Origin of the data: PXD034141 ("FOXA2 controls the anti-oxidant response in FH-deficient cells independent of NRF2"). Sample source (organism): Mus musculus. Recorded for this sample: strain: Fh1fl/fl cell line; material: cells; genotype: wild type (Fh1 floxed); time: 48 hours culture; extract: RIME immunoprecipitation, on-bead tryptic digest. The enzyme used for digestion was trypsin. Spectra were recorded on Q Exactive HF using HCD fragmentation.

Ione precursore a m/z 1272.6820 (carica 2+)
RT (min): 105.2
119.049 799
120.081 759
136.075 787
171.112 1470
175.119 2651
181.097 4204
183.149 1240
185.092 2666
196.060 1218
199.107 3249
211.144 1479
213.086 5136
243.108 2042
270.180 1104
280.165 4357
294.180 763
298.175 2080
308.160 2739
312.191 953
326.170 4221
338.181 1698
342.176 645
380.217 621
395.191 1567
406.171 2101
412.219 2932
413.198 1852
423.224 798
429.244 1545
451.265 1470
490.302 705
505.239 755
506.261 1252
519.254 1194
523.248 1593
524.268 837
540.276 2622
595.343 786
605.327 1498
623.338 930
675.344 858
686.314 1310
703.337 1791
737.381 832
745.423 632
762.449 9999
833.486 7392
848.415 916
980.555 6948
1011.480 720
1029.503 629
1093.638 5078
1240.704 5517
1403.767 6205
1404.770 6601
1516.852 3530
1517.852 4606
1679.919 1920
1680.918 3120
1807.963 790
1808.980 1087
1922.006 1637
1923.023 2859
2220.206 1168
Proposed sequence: DPLPTVNQYLYFLFAPTLIYR
Match probability: 0.99
Modifications: none; Formula: C125H182N26O31; Calculated mass: 2543.3464 Da; Error: +1.2 ppm; Share of listed intensity explained: 87%; Protein match: Sterol O-acyltransferase 1 (Soat1, Q61263); Position in protein: 279-299; Neutral mass: 2543.349 Da
Fragment annotation:
120.081: imm F
136.075: imm Y
171.112: internal PT-CO
175.119: y1+
181.097: internal PT-H2O
183.149: internal PL-CO
185.092: a2+
199.107: internal PT
211.144: internal PL
213.086: b2+
243.108: internal NQ
294.180: internal LPT-H2O
298.175: a3+
308.160: b3-H2O+
312.191: internal LPT
326.170: b3+
338.181: y2+
342.176: internal VNQ
406.171: internal NQY
412.219: internal PTVN
423.224: b4+
451.265: y3+
505.239: internal VNQY
506.261: b5-H2O+
519.254: internal NQYL
524.268: b5+
540.276: internal PTVNQ
595.343: a6+
605.327: b6-H2O+
623.338: b6+
703.337: internal PTVNQY
737.381: b7+
745.423: y6-NH3+
762.449: y6+
833.486: y7+
848.415: b8-NH3+
980.555: y8+
1011.480: b9-NH3+
1093.638: y9+
1240.704: y10+
1403.767: y11+
1404.770: y11+ 13C
1516.852: y12+
1517.852: y12+ 13C
1679.919: y13+
1680.918: y13+ 13C
1807.963: y14+
1808.980: y14+ 13C
1922.006: y15+
1923.023: y15+ 13C